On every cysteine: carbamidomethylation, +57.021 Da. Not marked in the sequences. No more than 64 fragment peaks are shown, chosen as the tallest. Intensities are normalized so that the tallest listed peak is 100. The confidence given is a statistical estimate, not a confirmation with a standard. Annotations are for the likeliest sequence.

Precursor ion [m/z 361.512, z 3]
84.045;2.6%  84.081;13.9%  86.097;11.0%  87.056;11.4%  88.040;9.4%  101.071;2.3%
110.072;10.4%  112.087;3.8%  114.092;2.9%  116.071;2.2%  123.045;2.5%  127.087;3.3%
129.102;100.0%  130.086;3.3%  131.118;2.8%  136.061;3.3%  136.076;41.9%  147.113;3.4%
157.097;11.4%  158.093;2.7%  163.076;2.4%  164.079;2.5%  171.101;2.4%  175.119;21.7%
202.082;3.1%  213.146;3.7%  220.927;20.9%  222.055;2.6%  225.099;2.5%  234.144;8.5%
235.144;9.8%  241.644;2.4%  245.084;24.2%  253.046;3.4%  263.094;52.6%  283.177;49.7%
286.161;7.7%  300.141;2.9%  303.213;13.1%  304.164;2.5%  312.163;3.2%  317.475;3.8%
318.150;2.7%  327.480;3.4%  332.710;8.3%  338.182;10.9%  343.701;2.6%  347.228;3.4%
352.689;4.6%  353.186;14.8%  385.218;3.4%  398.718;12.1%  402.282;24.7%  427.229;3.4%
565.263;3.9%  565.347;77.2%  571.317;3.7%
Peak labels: Q-NH3 immonium 84.045, K-NH3 immonium 84.081, L/I immonium 86.097, a1 87.056, D immonium 88.040, Q immonium 101.071, H immonium 110.072, y1-H2O 129.102, y1-NH3 130.086, y1 147.113, a2 202.082, y2 234.144, y5 2+ 286.161, y3 347.228, y7 2+ 398.718, y8 2+ 427.229, y5 571.317
Hits: {"NDGPQSHLSK": "90%"}
Molecular formula: C44H71N15O17 | Theoretical neutral mass: 1081.5152 Da | Cleavages seen: 6 of 9 | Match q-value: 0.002 | From protein: Phospho-N-acetylmuramoyl-pentapeptide-transferase (mraY, Q9HVZ8) | Position in protein: 59-68 | Taxon: Pseudomonas aeruginosa | Precursor neutral mass: 1081.514 Da

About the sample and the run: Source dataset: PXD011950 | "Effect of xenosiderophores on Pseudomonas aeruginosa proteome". This sample is of Pseudomonas aeruginosa PAO1 origin. Experimental condition: strain: PAO1; material: cell lysate; medium: iron-starvation medium. Proteins were subjected to digestion with trypsin. Analysis was carried out on Q Exactive.